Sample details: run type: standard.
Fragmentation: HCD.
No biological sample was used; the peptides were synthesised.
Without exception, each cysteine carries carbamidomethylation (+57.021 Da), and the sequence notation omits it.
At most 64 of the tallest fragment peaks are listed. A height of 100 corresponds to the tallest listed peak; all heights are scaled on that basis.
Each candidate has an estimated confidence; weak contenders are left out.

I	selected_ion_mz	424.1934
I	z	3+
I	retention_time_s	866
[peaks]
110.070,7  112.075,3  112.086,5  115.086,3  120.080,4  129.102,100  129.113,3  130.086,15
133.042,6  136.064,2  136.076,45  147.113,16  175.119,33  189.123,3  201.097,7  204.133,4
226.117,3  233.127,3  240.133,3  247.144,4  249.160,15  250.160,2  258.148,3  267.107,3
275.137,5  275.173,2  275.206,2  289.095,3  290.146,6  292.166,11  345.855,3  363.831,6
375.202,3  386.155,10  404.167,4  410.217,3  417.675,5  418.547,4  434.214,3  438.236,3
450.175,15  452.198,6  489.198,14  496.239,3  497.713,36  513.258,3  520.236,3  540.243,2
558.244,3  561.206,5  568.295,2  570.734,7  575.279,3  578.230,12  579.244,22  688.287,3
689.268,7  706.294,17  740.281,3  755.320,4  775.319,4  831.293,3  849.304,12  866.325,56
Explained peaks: 866.33: y6, 136.08: immonium Y, 497.71: y7^2, 175.12: y1, 579.24: y8^2, 706.29: y5, 450.18: y3, 249.16: a2, 489.20: y7-NH3^2, 849.30: y6-NH3, 578.23: y4, 292.17: internal YK, 689.27: y5-NH3, 570.73: y8-NH3^2, 452.20: internal YKC, 290.15: y2, 133.04: immonium C(cam), 561.21: y4-NH3, 112.09: immonium R-NH3, 129.11: immonium R, 688.29: y5-H2O, 289.10: internal CQ
Best hit: LYKCQQCDR
ID confidence: 99%
Monoisotopic mass: 1269.5594 Da
Mass error: -0.8 ppm
Matched intensity: 56%
Observed mass: 1269.558 Da